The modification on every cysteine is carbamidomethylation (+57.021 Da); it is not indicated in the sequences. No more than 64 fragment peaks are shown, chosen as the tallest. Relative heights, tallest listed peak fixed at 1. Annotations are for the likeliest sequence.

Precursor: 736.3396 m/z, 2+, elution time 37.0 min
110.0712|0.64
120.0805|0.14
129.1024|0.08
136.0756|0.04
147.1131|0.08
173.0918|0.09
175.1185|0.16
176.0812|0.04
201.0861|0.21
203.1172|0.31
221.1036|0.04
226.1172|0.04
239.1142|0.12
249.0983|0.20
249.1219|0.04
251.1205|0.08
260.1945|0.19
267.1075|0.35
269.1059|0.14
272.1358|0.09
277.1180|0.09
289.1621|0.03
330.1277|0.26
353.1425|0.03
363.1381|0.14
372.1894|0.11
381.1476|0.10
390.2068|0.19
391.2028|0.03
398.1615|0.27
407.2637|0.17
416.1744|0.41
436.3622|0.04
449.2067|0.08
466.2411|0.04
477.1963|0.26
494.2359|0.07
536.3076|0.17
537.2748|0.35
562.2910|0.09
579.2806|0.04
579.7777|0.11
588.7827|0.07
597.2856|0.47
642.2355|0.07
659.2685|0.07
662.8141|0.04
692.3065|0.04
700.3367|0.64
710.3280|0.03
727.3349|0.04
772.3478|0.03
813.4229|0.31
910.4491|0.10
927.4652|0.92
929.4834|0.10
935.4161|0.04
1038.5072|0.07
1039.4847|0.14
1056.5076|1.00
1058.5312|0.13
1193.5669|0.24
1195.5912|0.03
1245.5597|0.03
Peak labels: 175.12: y_1 +R; 289.16: y_2 +N; 390.21: y_3 +T; 537.27: y_4 +F; 700.34: y_5 +Y; 813.42: y_6 +L; 927.47: y_7 +N; 1056.51: y_8 +E; 1193.57: y_9 +H; 597.29: y_9^2+; 662.81: y_10^2+ +M; 416.17: b_3 +FMH; 659.27: b_5 +EN; 330.13: b_5^2+; 772.35: b_6 +L; 935.42: b_7 +Y; 272.14: y_2-NH3; 910.45: y_7-NH3; 1038.51: y_8-H2O; 1039.48: y_8-NH3; 588.78: y_9-NH3^2+; 398.16: b_3-H2O; 642.24: b_5-NH3; 251.12: a_2; 727.33: prec-H2O^2+; 239.11: internal HE-CO; 249.10: internal HE-H2O; 249.12: internal FT; 267.11: internal HE; 269.11: internal MH; 363.14: internal HEN-H2O; 381.15: internal HEN; 494.24: internal HENL; 110.07: H immonium; 120.08: F immonium; 136.08: Y immonium
Top hit: FMHENLYFTNR
Certainty: 0.99
Alternative assignments: none close
Modifications: none | Error: -4.6 ppm | Protein's organism: Homo sapiens | Measured neutral mass: 1470.665 Da | Order not shown by the fragments: none

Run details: Source organism: Homo sapiens. The method of fragmentation was HCD.